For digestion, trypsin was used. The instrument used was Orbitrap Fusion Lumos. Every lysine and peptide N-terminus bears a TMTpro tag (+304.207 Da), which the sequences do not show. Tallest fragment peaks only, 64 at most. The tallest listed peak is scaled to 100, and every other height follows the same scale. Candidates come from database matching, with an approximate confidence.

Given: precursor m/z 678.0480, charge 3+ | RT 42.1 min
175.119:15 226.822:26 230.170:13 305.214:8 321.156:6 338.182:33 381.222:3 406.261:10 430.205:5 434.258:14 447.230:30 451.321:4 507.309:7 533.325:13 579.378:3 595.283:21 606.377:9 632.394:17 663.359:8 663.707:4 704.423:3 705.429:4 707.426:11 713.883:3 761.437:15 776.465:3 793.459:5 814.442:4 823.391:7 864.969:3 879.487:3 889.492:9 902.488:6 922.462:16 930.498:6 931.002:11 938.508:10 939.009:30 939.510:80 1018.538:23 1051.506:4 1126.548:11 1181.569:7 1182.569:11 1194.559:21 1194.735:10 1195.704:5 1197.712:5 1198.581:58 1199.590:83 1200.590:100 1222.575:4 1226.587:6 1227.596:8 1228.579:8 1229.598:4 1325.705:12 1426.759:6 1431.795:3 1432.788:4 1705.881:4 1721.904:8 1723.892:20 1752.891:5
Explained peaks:
175.12  y1
447.23  y4
1325.71  y9
663.36  y9^2
1426.76  y10
713.88  y10^2
406.26  b1
507.31  b2
606.38  b3
707.43  b4
793.46  b9^2
430.21  y4-17
305.21  tag ion
Best hit: TTVTPAYKDNGTR - moderate, 80%